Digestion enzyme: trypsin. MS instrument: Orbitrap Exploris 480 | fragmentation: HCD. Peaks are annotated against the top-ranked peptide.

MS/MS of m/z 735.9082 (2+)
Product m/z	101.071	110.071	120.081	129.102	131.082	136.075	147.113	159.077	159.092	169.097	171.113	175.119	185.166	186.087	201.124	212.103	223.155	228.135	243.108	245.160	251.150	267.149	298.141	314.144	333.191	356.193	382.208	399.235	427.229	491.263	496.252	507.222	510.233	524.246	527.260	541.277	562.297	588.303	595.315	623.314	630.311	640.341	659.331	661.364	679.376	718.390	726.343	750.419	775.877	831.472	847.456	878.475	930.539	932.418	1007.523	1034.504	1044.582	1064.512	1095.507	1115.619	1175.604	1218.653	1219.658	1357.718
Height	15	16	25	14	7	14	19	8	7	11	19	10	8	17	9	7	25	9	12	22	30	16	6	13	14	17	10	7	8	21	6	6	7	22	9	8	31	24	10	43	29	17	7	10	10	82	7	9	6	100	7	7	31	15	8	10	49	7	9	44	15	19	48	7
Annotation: 147.113 [y1 +K]; 333.191 [y2 +W]; 491.263 [y4 +GT]; 562.297 [y5 +A]; 661.364 [y6 +V]; 718.390 [y7 +G]; 831.472 [y8 +L]; 930.539 [y9 +V]; 1044.582 [y10 +N]; 1115.619 [y11 +A]; 1357.718 [y14 +GGQ]; 171.113 [b2 +LG]; 228.135 [b3 +G]; 356.193 [b4 +Q]; 427.229 [b5 +A]; 541.277 [b6 +N]; 640.341 [b7 +V]; 129.102 [y1-18]; 524.246 [b6-17]; 623.314 [b7-17]; 399.235 [a5]; 131.082 [int(GT-28)]; 159.077 [int(GT)]; 186.087 [int(GQ)]; 243.108 [int(GGQ)]; 314.144 [int(QAN)]; 101.071 [Q immonium]; 159.092 [W immonium]
Leading candidate: LGGQANVLGVAGTWK [0.99]
Chemical formula: C66H107N19O19
Calculated monoisotopic mass: 1469.7991 Da
Error: +1.9 ppm
Share of listed intensity explained: 57%
Cleavages seen: 13 of 14
Measured neutral mass: 1469.802 Da
Stretches of unproven order: G12-T13